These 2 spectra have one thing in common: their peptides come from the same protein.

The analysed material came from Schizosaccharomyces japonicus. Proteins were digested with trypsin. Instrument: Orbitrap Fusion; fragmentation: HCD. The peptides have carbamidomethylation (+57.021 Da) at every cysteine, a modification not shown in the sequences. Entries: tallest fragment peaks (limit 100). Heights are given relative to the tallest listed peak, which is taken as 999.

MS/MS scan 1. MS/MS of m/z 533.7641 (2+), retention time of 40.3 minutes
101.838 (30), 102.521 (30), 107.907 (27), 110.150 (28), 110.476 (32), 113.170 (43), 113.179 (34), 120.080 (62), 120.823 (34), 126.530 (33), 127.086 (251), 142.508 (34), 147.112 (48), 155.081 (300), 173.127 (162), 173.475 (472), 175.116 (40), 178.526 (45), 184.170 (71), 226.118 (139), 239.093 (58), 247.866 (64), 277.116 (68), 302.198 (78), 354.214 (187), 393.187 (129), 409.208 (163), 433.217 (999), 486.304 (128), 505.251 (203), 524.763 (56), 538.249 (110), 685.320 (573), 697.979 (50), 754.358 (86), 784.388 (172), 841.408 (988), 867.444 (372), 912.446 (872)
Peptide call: GPAGVFEFDK
Certainty: 0.99
Peaks accounted for: 147.112 = y(1) | 409.208 = y(3) | 538.249 = y(4) | 685.320 = y(5) | 784.388 = y(6) | 841.408 = y(7) | 912.446 = y(8) | 505.251 = y(9)++ | 155.081 = b(2) | 226.118 = b(3) | 127.086 = a(2) | 524.763 = prec-H2O++ | 277.116 = int. FE | 120.080 = imm. F

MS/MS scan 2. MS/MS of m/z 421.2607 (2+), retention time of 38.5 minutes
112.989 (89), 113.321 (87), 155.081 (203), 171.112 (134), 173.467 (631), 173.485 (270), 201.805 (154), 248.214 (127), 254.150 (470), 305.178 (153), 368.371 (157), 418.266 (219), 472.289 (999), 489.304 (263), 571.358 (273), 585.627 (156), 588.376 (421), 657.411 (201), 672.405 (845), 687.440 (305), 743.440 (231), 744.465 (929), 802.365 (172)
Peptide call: PGVVALSAK
Certainty: 0.99
Peaks accounted for: 305.178 = y(3) | 418.266 = y(4) | 489.304 = y(5) | 588.376 = y(6) | 687.440 = y(7) | 744.465 = y(8) | 155.081 = b(2) | 254.150 = b(3)

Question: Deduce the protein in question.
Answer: Phosphoglycerate kinase (pgk1, B6K4U7).

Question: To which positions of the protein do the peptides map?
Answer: GPAGVFEFDK (335-344), PGVVALSAK (406-414).

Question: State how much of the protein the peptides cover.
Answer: Of 415 residues, they cover 19 (5%).